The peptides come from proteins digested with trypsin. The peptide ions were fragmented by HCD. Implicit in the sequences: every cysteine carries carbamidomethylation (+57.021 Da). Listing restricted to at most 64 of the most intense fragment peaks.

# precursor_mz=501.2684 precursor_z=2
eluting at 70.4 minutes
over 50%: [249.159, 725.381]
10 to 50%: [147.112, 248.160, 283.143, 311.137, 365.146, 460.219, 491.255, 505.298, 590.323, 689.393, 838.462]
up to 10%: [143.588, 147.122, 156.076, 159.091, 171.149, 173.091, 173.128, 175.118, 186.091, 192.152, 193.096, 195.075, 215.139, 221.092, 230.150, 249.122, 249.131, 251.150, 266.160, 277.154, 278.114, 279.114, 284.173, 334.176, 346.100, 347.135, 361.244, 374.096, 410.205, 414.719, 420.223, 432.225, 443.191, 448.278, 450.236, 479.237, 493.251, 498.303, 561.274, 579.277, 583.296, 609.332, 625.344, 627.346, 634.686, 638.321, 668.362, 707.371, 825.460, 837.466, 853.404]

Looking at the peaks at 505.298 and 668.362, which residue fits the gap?
Observed difference: 163.064. Matching residue: tyrosine (Y). Residue mass: 163.063.

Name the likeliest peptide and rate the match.
YIGYGSITK
Estimated confidence: confident

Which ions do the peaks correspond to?
y1 at 147.112; y2 at 248.160; y3 at 361.244; y4 at 448.278; y5 at 505.298; y6 at 668.362; y7 at 725.381; y8 at 838.462; b2 at 277.154; b3 at 334.176; y2-H2O at 230.150; y7-H2O at 707.371; a2 at 249.159; internal GY-CO at 193.096; internal IT at 215.139; internal GY at 221.092; internal GYG at 278.114; internal GYGS at 365.146

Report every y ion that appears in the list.
y1, y2, y3, y4, y5, y6, y7 and y8.

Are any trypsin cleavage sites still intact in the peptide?
The peptide contains none.

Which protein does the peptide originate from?
Flp pilus assembling protein (tada, Q3LFA6, Bdellovibrio bacteriovorus), residues 460 to 468 (not unique: other genes encoding it, 2).